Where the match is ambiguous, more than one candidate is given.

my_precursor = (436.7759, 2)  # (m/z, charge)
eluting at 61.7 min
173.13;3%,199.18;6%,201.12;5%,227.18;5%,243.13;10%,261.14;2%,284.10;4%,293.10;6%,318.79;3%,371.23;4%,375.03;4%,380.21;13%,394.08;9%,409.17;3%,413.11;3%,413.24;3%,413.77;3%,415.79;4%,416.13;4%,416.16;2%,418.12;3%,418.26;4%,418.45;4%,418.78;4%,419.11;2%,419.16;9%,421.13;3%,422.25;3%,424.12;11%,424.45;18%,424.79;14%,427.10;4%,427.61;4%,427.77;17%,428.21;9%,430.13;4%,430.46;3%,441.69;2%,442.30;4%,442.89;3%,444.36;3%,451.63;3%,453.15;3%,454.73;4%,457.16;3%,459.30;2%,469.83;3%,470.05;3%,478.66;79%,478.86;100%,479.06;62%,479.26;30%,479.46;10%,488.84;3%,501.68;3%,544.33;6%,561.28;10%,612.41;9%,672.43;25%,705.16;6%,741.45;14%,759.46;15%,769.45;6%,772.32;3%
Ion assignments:
m/z 261.14: y2 +EL
m/z 544.33: y5 +IGI
m/z 672.43: y6 +K
m/z 759.46: y7 +S
m/z 201.12: b2 +LS
m/z 612.41: b6
m/z 741.45: b7 +E
m/z 371.23: b7 2+
m/z 243.13: y2-H2O
m/z 413.24: y4-H2O
m/z 173.13: a2
m/z 427.77: precursor-H2O 2+
Peptide matches:
1. LSKIGIEL | 85%
2. LSKLGLEL | 15%
These differ only by I and L, which have the same mass.
Elemental formula: C40H73N9O12; Monoisotopic mass: 871.5379 Da; Precursor mass error: -0.7 ppm; Intensity explained: 18%; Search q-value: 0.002; Precursor neutral mass: 871.537 Da; Order taken from the database: I4-I6

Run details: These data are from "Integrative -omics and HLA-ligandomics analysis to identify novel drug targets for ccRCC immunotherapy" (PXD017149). The sample material stems from Homo sapiens. The sample: material: non-tumor kidney tissue; clinical group: non-tumor tissue of ccRCC patient. These are peptides measured without any protease digest. The peptide ions were fragmented by CID; the mass spectrometer was LTQ Orbitrap.